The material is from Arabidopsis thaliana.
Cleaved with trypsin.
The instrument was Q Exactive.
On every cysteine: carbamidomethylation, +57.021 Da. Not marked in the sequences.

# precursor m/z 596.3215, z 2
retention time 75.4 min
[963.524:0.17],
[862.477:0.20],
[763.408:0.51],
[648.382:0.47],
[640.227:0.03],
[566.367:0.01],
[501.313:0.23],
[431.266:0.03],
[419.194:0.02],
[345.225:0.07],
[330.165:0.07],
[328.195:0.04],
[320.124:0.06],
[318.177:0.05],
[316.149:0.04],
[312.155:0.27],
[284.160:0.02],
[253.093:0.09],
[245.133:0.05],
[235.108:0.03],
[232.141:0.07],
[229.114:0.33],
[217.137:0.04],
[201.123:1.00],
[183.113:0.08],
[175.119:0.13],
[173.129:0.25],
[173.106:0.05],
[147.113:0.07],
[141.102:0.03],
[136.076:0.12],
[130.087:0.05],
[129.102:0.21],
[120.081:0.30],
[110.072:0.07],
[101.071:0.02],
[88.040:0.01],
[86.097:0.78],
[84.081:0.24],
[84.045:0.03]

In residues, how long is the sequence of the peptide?
It contains 11 residues.

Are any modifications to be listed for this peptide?
No, none.

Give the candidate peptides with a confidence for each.
DLTVDFGVLGR
Confidence in the match: 99%
Other contenders: -

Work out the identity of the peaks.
{"y1": 175.119, "y2": 232.141, "y3": 345.225, "y5": 501.313, "y6": 648.382, "y7": 763.408, "y8": 862.477, "y9": 963.524, "b3": 330.165, "y3-NH3": 328.195, "b3-H2O": 312.155, "a1": 88.040, "a2": 201.123, "int TVD": 316.149, "int DFG": 320.124, "int VDFG": 419.194, "immonium L/I": 86.097, "immonium F": 120.081}

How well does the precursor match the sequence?
The calculated value is m/z 596.3220, and the resulting error is -0.9 ppm.

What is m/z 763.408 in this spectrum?
m/z 763.408 is y7: the last 7 residues (DFGVLGR), charge 1+.

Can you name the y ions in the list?
y1, y2, y3, y5, y6, y7, y8 and y9.